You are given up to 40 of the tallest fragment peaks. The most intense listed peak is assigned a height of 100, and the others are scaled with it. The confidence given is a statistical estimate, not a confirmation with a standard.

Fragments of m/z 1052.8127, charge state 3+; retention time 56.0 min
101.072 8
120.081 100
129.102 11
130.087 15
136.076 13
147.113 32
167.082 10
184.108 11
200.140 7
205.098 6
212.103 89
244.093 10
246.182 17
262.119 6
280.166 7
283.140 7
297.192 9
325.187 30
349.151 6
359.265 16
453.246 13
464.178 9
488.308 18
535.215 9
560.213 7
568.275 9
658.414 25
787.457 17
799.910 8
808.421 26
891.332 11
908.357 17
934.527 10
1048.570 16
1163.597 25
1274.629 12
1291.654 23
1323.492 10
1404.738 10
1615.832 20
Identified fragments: 147.113: y1 +K, 246.182: y2 +V, 359.265: y3 +L, 488.308: y4 +E, 658.414: y6 +GL, 787.457: y7 +E, 934.527: y8 +F, 1048.570: y9 +N, 1163.597: y10 +D, 1291.654: y11 +Q, 1404.738: y12 +I, 1615.832: y14 +PN, 808.421: y14 2+, 349.151: b3 +YGQ, 464.178: b4 +D, 535.215: b5 +A, 908.357: b8 +C(cam)NV, 1323.492: b13, 129.102: y1-H2O, 130.087: y1-NH3, 1274.629: y11-NH3, 799.910: y14-NH3 2+, 891.332: b8-NH3, 184.108: internal-PN-CO, 205.098: internal-GF, 212.103: internal-PN, 244.093: internal-QD, 262.119: internal-NF, 283.140: internal-APN, 325.187: internal-PNI, 453.246: internal-PNIQ, 568.275: internal-PNIQD, 101.072: imm Q, 120.081: imm F, 136.076: imm Y
Top hit: YGQDAC(cam)NVGDEGGFAPNIQDNFEGLELVK
Probability correct: 99%
Modifications: carbamidomethylation on C6
Theoretical neutral mass: 3155.4142 Da
Intensity explained: 94%
Backbone bonds with an ion: 17 of 28
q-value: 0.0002
Neutral mass: 3155.416 Da
Order not fixed by the main ion series: Y1-Q3, C6-V8, G9-G13, F14-A15, P16-N17, G24-L25

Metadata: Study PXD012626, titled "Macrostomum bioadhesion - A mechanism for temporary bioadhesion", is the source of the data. Sample: Macrostomum lignano. Sample details: strain: DV1; material: tail tissue; extract: deglycosylated. Proteins were subjected to digestion with trypsin. Acquired on Q Exactive with HCD.